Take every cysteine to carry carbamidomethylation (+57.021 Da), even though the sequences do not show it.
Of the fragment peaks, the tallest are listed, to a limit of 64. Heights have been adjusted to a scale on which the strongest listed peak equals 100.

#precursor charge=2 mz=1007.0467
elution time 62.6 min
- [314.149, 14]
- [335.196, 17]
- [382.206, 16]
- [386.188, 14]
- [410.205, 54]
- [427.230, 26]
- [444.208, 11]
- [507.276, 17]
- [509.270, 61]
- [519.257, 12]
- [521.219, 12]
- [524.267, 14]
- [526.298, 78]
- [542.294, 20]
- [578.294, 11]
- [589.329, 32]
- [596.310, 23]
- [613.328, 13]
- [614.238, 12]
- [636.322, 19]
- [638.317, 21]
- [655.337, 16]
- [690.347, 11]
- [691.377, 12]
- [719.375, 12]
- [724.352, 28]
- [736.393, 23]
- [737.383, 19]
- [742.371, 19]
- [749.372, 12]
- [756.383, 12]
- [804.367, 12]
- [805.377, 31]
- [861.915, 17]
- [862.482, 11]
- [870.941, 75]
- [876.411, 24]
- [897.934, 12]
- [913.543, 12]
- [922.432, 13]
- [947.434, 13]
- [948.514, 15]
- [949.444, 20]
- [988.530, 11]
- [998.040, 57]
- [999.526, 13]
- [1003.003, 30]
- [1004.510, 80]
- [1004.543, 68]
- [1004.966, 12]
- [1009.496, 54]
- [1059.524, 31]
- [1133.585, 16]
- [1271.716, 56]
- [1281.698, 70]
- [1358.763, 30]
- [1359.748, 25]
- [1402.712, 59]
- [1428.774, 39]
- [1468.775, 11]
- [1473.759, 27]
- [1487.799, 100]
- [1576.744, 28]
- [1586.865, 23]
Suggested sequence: QANLVESPAQLLLETASTK
Confidence: firm, 99%
Modifications: none; Elemental formula: C87H149N23O31; Monoisotopic mass: 2012.0790 Da; Precursor error: -0.1 ppm; Matched intensity: 39%; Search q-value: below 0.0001; Precursor neutral mass: 2012.079 Da
Fragment annotation: 1487.799 = y14; 526.298 = b5; 509.270 = b5-NH3; 998.040 = p-H2O++; 1271.716 = y12; 410.205 = b4-NH3; 1358.763 = y13; 724.352 = b7-H2O; 427.230 = b4; 1359.748 = b13-H2O; 1586.865 = y15; 638.317 = b6-NH3; 742.371 = b7; 636.322 = y6; 507.276 = y5; 335.196 = y3; 655.337 = b6; 1133.585 = b11-H2O; 314.149 = b3; 862.482 = y8

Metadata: The material is from Arabidopsis thaliana. Experimental condition: extract: IgG bead affinity purification, in-gel tryptic digest. Proteins were proteolysed with trypsin. The mass spectrometer was maXis.